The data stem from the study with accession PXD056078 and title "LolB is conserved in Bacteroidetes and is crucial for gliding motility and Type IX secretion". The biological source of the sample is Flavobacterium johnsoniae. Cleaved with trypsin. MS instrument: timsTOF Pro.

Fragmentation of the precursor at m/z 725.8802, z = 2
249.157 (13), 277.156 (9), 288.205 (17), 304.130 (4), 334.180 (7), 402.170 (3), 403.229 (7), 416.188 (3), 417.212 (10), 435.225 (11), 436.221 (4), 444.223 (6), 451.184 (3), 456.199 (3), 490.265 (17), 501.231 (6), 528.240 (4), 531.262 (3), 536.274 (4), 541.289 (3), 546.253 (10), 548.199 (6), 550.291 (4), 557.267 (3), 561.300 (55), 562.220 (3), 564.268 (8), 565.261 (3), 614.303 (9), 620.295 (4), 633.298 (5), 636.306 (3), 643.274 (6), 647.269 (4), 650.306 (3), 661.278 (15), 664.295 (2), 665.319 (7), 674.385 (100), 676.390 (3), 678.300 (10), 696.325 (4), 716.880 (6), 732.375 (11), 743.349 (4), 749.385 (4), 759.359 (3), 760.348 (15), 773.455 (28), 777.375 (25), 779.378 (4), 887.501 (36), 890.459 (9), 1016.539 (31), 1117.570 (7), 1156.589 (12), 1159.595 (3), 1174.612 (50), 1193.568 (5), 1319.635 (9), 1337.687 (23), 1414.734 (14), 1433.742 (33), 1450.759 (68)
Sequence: LYGTENVIASDIR
P(correct): 99%
Mods: none
Formula: C63H103N17O22
Monoisotopic mass: 1449.7464 Da
Mass error: -0.4 ppm
Share of listed intensity explained: 78%
Cleavages seen: 11 of 12
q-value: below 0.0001
Precursor neutral mass: 1449.746 Da
Residues the ladder does not order: I12-R13
Interpreted peaks: y2 288.205 | y3 403.229 | y4 490.265 | y5 561.300 | y6 674.385 | y7 773.455 | y8 887.501 | y9 1016.539 | y10 1117.570 | y11 1174.612 | y12 1337.687 | b2 277.156 | b3 334.180 | b4 435.225 | b5 564.268 | b6 678.300 | b7 777.375 | b8 890.459 | y10-H2O 2+ 550.291 | y11-H2O 1156.589 | y12-H2O 1319.635 | b4-H2O 417.212 | b5-H2O 546.253 | b6-NH3 661.278 | b7-H2O 759.359 | b7-NH3 760.348 | a2 249.157 | a5 536.274 | a7 749.385 | precursor-H2O 2+ 716.880 | precursor 1450.759 | internal YGTE 451.184